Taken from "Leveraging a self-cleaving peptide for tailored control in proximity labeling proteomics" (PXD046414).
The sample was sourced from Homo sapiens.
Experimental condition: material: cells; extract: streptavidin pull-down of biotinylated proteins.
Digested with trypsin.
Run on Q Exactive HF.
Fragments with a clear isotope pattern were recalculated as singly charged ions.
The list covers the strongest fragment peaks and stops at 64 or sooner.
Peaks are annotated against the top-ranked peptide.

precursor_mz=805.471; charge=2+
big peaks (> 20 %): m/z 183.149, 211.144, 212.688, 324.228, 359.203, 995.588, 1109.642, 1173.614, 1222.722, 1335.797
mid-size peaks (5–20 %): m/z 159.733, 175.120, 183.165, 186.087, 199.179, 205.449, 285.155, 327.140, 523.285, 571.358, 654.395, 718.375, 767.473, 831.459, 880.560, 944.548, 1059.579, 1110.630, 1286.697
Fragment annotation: 175.120 is y1, 359.203 is y3, 571.358 is y5, 944.548 is y8, 1059.579 is y9, 1173.614 is y10, 1286.697 is y11, 211.144 is b2, 324.228 is b3, 654.395 is y6-CH4SO, 767.473 is y7-CH4SO, 880.560 is y8-CH4SO, 995.588 is y9-CH4SO, 1335.797 is y12-CH4SO, 183.149 is a2
Best match: PLLLNDLLM(ox)VLSPR
Match confidence: 99%
Monoisotopic mass: 1608.9273 Da
Explained intensity: 59%
Bonds covered: 8 of 13